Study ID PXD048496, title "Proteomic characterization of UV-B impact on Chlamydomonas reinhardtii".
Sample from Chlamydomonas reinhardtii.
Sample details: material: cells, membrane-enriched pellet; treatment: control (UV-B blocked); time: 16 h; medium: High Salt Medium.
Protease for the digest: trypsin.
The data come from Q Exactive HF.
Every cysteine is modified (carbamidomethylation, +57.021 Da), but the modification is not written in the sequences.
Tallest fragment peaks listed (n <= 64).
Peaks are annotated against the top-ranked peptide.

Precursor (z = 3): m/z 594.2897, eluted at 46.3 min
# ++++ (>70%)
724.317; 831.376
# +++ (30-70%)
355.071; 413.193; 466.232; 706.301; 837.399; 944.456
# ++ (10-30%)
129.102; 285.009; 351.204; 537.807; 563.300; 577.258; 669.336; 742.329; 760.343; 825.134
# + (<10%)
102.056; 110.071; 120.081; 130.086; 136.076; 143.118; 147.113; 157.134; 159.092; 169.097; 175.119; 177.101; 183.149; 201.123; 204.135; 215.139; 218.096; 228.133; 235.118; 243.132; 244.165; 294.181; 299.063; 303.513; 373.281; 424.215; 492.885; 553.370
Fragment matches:
  147.11 y1 +K
  294.18 y2 +F
  351.20 y3 +G
  466.23 y4 +N[+0.9840]
  724.32 y6 +EE
  837.40 y7 +L
  413.19 b3 +FQH
  760.34 b6 +PSY
  831.38 b7 +A
  944.46 b8 +L
  129.10 y1-H2O
  130.09 y1-NH3
  577.26 y5-H2O
  706.30 y6-H2O
  742.33 b6-H2O
  215.14 int LE-CO
  235.12 int HP
  243.13 int LE
  102.06 Imm-E
  110.07 Imm-H
  120.08 Imm-F
  136.08 Imm-Y
Leading candidate: FQHPSYALLEEN[+0.9840]GFK
Est. probability: 0.99
Modifications: deamidation on N12
Theoretical neutral mass: 1779.8468 Da
Precursor error: +0.3 ppm
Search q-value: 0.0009
Taxon: Chlamydomonas reinhardtii
Neutral mass: 1779.847 Da
Residues whose order the peaks leave open: F1-H3, P4-Y6